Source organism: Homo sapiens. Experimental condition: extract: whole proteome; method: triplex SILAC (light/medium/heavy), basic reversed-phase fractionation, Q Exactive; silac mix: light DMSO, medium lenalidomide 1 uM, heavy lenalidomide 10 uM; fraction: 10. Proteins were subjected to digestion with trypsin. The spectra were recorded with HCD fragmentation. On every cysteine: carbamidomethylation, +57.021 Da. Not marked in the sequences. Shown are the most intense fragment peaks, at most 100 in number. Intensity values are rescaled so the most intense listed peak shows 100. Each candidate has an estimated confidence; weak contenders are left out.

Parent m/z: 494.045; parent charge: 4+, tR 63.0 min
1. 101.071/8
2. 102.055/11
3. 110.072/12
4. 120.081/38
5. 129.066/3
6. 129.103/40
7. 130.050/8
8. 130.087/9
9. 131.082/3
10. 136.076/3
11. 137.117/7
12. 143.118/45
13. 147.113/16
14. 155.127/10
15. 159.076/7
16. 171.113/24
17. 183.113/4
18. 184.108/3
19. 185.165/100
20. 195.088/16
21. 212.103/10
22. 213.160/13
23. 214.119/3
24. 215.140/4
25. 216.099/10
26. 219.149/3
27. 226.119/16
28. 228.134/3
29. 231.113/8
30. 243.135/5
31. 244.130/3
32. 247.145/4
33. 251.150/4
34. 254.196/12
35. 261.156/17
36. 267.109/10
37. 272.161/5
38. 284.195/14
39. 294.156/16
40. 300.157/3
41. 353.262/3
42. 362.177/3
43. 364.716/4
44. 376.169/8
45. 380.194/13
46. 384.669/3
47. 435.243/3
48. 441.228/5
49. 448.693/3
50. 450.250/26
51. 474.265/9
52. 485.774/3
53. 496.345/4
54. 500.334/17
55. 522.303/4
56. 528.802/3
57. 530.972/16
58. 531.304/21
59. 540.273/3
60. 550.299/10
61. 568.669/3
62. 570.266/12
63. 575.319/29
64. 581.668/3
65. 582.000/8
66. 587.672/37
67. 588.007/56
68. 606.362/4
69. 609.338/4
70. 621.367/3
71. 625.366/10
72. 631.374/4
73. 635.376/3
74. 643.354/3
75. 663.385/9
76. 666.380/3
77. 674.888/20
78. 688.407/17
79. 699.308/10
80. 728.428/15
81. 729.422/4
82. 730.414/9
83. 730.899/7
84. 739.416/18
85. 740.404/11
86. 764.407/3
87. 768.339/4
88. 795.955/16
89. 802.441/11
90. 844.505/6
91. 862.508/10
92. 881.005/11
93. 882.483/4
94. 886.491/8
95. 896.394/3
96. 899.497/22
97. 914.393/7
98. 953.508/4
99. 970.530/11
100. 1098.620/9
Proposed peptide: VIGIIEHLKAPNLTNVNK
Probability correct: 99%
Alternative assignments: none
PTMs: none
Monoisotopic mass: 1972.1469 Da
Source protein: DNA ligase 4 (LIG4, P49917)
Location: 637-654
Observed mass: 1972.151 Da
What each peak is: 102.055 -> imm E, 110.072 -> imm H, 129.103 -> y1-H2O, 130.087 -> y1-NH3, 131.082 -> y2^2+, 143.118 -> internal IG-CO, 147.113 -> y1, 171.113 -> internal IG, 184.108 -> internal PN-CO, 185.165 -> a2, 212.103 -> internal PN, 213.160 -> b2, 214.119 -> internal NV, 215.140 -> internal LT, 216.099 -> internal TN, 228.134 -> internal NL, 243.135 -> internal IE, 244.130 -> y2-NH3, 251.150 -> internal HL, 261.156 -> y2, 267.109 -> internal EH, 284.195 -> internal IGI, 380.194 -> internal IEH, 450.250 -> y8^2+, 474.265 -> y4, 485.774 -> y9^2+, 496.345 -> b5, 530.972 -> y14^3+, 531.304 -> y14^3+ iso1, 568.669 -> y15^3+, 575.319 -> y5, 587.672 -> y16^3+, 588.007 -> y16^3+ iso1, 606.362 -> y11^2+, 625.366 -> y17^3+, 666.380 -> y12-NH3^2+, 674.888 -> y12^2+, 688.407 -> y6, 730.414 -> y13-H2O^2+, 730.899 -> y13-NH3^2+, 739.416 -> y13^2+, 795.955 -> y14^2+, 802.441 -> y7, 881.005 -> y16^2+, 882.483 -> y8-NH3, 899.497 -> y8, 953.508 -> y9-NH3, 970.530 -> y9, 1098.620 -> y10